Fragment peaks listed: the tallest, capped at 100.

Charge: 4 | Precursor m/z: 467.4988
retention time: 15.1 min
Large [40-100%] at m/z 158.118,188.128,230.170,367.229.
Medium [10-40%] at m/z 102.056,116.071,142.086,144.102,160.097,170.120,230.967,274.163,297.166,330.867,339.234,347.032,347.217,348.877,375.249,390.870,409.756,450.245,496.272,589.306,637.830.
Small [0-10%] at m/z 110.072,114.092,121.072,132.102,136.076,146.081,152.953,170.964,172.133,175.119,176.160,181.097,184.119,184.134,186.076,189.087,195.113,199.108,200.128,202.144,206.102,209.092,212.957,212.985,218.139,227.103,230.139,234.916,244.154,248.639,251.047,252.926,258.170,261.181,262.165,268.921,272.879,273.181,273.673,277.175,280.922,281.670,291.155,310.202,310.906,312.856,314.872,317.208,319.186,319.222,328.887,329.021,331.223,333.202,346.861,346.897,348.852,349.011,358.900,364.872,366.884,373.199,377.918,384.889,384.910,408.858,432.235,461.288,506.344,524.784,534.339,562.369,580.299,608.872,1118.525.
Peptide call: [+229.1629]-HEPPEDDK[+229.1629]ASQR
Confidence: 0.99
Calculated mass: 1865.9637 Da | Precursor error: +1.3 ppm | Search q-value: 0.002 | Protein: Calsequestrin-1 (Casq1, O09165) | Location: 72-83 | Protein's organism: Mus musculus | Observed mass: 1865.966 Da | Peptide ends: one end was not made by the enzyme | Order not fixed by the main ion series: K8-Q11
Identified fragments:
m/z 102.056: immonium E
m/z 110.072: immonium H
m/z 175.119: y1
m/z 184.119: b1^2
m/z 230.170: cleaved tag
m/z 248.639: b2^2
m/z 297.166: b3^2
m/z 339.234: a1
m/z 367.229: b1
m/z 409.756: y5^2
m/z 496.272: b2
m/z 524.784: y7^2
m/z 580.299: y8-H2O^2
m/z 589.306: y8^2
m/z 637.830: y9^2

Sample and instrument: Sampled organism(s): Mus musculus. Digest: trypsin. These are HCD spectra acquired on Q Exactive.